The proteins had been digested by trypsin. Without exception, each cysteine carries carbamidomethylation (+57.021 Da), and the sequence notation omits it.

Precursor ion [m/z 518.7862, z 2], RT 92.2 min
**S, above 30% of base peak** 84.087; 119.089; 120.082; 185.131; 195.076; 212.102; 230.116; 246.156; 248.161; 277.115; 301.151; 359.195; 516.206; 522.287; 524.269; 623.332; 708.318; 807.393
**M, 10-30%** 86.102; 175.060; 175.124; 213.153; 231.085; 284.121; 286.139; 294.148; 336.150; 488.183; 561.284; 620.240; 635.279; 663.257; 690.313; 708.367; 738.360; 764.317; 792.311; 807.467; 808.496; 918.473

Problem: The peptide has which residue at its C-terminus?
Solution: K = lysine.

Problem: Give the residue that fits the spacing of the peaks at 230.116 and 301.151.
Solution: Between the peaks lies a gap of 71.035, matching alanine (A), for which the residue mass is 71.037.

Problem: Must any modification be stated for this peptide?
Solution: Negative.

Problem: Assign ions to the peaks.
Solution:
m/z 120.082: imm. F
m/z 212.102: b2-H2O
m/z 230.116: b2
m/z 248.161: y2
m/z 284.121: b3-NH3
m/z 301.151: b3
m/z 359.195: y3-H2O
m/z 524.269: y4
m/z 623.332: y5
m/z 807.467: y7

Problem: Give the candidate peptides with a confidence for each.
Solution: TQALVFETK
Match probability: 99%

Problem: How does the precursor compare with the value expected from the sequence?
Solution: The error is -2.1 ppm, given a calculated m/z of 518.7873.

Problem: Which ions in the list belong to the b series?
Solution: b2 and b3.

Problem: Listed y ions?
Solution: y2, y4, y5 and y7.

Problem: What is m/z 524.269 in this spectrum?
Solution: For m/z 524.269, the assignment is y4: the last 4 residues (FETK), charge 1+.